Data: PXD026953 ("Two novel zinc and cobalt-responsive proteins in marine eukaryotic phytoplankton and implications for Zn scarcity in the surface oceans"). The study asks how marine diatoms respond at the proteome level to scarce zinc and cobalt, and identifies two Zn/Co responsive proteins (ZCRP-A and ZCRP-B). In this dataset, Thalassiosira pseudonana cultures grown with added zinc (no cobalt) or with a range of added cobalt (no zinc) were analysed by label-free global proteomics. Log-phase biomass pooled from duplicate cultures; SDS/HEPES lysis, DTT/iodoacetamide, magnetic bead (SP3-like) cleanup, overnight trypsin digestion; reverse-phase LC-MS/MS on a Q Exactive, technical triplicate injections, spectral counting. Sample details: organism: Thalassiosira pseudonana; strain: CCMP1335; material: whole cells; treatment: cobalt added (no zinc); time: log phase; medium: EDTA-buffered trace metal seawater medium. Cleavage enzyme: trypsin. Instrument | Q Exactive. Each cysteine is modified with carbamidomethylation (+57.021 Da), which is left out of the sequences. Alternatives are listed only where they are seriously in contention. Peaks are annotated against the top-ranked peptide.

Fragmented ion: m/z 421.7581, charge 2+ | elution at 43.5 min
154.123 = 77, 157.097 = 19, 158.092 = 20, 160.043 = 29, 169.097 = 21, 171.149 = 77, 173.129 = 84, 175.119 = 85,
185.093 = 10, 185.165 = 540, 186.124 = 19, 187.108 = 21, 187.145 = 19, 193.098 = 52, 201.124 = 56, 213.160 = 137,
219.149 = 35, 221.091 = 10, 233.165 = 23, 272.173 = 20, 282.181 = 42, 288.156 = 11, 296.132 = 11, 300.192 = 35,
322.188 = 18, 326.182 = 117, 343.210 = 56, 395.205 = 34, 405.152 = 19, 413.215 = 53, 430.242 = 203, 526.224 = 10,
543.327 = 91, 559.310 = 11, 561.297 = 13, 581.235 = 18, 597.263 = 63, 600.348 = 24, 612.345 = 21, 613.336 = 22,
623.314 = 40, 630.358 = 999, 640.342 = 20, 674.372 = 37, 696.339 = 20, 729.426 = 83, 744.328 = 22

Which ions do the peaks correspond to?
y6: 630.358
a2: 185.165
y4: 430.242
b2: 213.160
y3-NH3: 326.182
y5: 543.327
y1: 175.119
internal-SI-CO: 173.129
y7: 729.426
internal-SI: 201.124
y3: 343.210
y4-NH3: 413.215
b3-H2O: 282.181
b3: 300.192
y6-NH3: 613.336
y6-H2O: 612.345
internal-PA: 169.097
internal-VS: 187.108
y1-NH3: 158.092
internal-SP-CO: 157.097
internal-SIS: 288.156
internal-SP: 185.093

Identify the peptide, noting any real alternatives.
{"LVSISPAR": 0.99}